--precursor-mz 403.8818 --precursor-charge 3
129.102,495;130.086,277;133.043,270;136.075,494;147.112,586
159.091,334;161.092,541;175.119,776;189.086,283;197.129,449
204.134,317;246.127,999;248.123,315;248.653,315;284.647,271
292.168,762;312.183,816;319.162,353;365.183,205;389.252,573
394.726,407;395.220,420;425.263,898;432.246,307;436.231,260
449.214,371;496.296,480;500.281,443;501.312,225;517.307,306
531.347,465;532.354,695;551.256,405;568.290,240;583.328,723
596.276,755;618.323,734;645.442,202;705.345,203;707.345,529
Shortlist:
  YREFPQLTR (confidence 0.99)
Precursor error: -5.5 ppm; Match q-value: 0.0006; Measured neutral mass: 1208.624 Da; Order not fixed by the main ion series: Y1-E3, L7-T8
Ions assigned:
ion	m/z
y1 +R	175.119
y3 +LT	389.252
y4 +Q	517.307
b3 +YRE	449.214
b4 +F	596.276
y4-NH3	500.281
a4	568.290
imm(Y)	136.075

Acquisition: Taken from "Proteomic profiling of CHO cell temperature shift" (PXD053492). The sample was prepared from Cricetulus griseus. Sample conditions: strain: CHO-K1 (monoclonal antibody producing); material: cells; medium: SFM-II; treatment: temperature shift to 31 °C. The enzyme used for digestion was trypsin. Acquisition: HCD on Orbitrap Eclipse.